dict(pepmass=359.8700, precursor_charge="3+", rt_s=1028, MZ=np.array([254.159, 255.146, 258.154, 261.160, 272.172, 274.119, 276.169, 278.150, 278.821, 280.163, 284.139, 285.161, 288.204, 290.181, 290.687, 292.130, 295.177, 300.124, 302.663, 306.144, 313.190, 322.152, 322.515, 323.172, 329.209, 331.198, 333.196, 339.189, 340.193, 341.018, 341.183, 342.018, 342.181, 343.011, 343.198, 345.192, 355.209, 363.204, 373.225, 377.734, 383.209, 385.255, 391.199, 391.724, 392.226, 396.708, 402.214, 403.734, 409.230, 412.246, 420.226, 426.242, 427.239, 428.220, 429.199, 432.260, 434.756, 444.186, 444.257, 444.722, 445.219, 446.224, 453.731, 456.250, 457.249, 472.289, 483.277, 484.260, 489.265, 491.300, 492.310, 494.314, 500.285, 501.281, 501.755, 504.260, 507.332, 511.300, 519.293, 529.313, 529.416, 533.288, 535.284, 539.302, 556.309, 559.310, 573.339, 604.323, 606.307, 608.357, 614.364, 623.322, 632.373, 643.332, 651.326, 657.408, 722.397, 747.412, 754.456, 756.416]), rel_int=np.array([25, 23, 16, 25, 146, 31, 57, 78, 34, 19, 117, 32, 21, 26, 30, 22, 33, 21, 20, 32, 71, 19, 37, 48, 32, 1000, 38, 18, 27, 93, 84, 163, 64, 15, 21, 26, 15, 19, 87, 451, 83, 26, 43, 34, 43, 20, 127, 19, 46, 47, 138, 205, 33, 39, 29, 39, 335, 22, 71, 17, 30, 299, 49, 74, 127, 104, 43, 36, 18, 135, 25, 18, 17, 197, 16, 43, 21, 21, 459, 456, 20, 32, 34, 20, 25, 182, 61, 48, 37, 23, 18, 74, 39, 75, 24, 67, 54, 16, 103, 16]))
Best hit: KFGSVLDPSK [high]
Formula: C49H80N12O15
Calculated mass: 1076.5866 Da
Precursor error: +1.4 ppm
Bonds covered: 6 of 9
Protein match: Polyhydroxyalkanoic acid system protein (MXAN_4137, Q1D4W1)
Location: 87-96
Species: Myxococcus xanthus
Identified fragments:
internal FGS-H2O	274.119
b2+	276.169
y5++	280.163
internal FGS	292.130
y3-H2O+	313.190
y3+	331.198
b3+	333.196
internal FGSV	391.199
a4+	392.226
b4-H2O+	402.214
b4+	420.226
y4-H2O+	428.220
y4-NH3+	429.199
y4+	446.224
b9-H2O++	457.249
a5+	491.300
b5-H2O+	501.281
b5+	519.293
precursor++	539.302
y5+	559.310
b6-H2O+	614.364
b6+	632.373
b7+	747.412

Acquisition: The material is from Myxococcus xanthus DK 1622. The sample: strain: DK1622 background; material: cells. Cleaved with trypsin. Fragmentation was carried out by HCD, with Orbitrap Exploris 480 as the instrument.